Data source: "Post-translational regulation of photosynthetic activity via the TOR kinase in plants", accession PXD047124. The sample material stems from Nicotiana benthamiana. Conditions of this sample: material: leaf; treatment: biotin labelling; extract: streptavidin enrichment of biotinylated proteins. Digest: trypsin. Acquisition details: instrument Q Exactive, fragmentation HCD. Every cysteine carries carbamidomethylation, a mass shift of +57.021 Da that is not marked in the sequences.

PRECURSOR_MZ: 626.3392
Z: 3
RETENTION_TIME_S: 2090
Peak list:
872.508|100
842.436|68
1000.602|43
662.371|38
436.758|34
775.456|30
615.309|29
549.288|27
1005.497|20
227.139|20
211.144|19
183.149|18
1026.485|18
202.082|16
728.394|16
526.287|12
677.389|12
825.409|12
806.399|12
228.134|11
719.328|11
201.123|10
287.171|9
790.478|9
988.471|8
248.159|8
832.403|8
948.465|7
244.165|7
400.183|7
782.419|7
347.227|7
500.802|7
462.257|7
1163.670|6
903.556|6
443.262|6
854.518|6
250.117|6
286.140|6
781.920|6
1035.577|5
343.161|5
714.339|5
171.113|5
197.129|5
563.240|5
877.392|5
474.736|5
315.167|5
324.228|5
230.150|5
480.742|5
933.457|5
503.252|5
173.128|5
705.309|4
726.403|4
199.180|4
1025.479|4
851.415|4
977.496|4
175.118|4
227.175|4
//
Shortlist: {"KSGGLGDLNYPLISDVTK": "almost certain, 99%"}
Molecular formula: C83H137N21O28
Intensity explained: 68%
Labelled peaks: int(GL) 171.113 | int(IS-CO) 173.128 | int(PL-CO) 183.149 | int(LI-CO) 199.180 | int(IS) 201.123 | int(SGG) 202.082 | int(PL) 211.144 | int(LI) 227.175 | int(LN) 228.134 | y2-H2O 230.150 | y2 248.159 | int(LGD) 286.140 | int(SGGL) 315.167 | int(PLI) 324.228 | int(DLN) 343.161 | y3 347.227 | int(GDLN) 400.183 | y8^2 436.758 | b5 443.262 | y4 462.257 | b10^2 503.252 | int(PLISD) 526.287 | y5 549.288 | b7 615.309 | y6 662.371 | b8 728.394 | y7 775.456 | b9-NH3 825.409 | b9 842.436 | y8 872.508 | b10-NH3 988.471 | b10 1005.497 | y9 1035.577